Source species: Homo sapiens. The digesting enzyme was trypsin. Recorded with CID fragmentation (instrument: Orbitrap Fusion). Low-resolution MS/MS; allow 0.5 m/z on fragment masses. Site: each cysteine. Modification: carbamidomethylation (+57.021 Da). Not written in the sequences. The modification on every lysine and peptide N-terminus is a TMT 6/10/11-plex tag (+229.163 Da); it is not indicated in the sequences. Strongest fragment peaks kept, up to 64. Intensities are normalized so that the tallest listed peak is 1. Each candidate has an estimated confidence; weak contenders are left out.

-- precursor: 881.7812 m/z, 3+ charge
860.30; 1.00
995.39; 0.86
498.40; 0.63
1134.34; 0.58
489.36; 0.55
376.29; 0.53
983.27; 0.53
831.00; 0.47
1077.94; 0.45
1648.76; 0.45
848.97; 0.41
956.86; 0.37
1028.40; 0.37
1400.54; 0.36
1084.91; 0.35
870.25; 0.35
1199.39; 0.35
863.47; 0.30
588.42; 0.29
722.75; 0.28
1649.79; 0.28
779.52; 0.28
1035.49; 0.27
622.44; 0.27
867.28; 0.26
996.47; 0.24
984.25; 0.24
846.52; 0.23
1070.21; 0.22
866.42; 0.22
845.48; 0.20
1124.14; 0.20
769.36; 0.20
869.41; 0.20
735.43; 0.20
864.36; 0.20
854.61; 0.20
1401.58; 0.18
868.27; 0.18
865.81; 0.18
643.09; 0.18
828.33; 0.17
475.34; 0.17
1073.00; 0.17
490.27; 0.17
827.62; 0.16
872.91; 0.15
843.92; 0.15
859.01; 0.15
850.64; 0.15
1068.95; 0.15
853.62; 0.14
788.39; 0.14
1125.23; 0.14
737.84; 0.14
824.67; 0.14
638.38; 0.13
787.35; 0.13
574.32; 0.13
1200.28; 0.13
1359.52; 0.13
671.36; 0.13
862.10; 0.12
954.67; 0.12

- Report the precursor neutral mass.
  2642.322 Da = 3 × (m/z − 1.00728).

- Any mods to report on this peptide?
  Yes, it is modified: oxidation on M15.

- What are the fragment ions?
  {"376.29": "y1", "489.36": "y2", "588.42": "y3", "735.43": "y4", "995.39": "y6", "498.40": "y6^2", "722.75": "y9^2", "787.35": "y10^2", "831.00": "y11^2", "870.25": "b6", "983.27": "b7", "1199.39": "b9", "1359.52": "b10", "1648.76": "b12", "824.67": "b12^2", "1028.40": "b15^2", "1077.94": "b16^2", "1134.34": "b17^2", "671.36": "b10-H2O^2", "1068.95": "b16-H2O^2", "490.27": "y2 isotope", "984.25": "b7 isotope", "996.47": "y6 isotope", "1200.28": "b9 isotope", "1649.79": "b12 isotope"}

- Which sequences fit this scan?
  VLQQGDISECCEPYM[Oxidation]VLK (99%)

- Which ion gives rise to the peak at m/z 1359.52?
  m/z 1359.52 corresponds to b10, i.e. the first 10 residues (VLQQGDISEC), charge 1+.

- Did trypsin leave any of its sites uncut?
  None were missed.